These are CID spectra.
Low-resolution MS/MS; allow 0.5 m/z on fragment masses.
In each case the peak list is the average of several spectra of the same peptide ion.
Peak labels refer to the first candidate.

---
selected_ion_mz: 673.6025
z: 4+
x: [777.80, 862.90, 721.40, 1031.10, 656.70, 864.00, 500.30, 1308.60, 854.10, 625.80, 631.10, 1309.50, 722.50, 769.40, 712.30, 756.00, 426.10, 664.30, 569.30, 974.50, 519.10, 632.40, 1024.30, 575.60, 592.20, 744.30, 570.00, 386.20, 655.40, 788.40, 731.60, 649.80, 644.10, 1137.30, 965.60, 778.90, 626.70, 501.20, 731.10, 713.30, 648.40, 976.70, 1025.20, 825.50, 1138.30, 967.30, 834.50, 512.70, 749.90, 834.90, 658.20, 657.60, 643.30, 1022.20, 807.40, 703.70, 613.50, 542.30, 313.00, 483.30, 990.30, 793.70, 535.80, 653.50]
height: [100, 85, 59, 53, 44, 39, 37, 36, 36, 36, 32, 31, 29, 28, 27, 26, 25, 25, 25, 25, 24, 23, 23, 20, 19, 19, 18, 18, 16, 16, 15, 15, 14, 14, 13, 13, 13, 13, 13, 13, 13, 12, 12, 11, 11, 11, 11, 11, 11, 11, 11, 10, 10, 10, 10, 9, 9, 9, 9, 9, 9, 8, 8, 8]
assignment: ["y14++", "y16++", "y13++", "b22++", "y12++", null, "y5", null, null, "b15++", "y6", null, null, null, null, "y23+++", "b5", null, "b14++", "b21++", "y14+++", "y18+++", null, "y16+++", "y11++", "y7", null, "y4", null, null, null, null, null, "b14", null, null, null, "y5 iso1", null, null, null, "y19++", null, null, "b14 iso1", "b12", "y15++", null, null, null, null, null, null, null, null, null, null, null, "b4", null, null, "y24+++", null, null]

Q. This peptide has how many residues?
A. Peptide length = 28 residues.

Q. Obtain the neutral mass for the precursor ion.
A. 2690.381 Da, obtained as 4 × (m/z − 1.00728).

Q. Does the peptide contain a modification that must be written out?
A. None.

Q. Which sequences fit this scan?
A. IGAAIGSGIGGLGLIEENHTSLMNGGPR - 0.99

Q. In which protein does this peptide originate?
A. 3-oxoacyl-[acyl-carrier-protein] synthase 2 (fabF, P0AAI5), residues 101 to 128.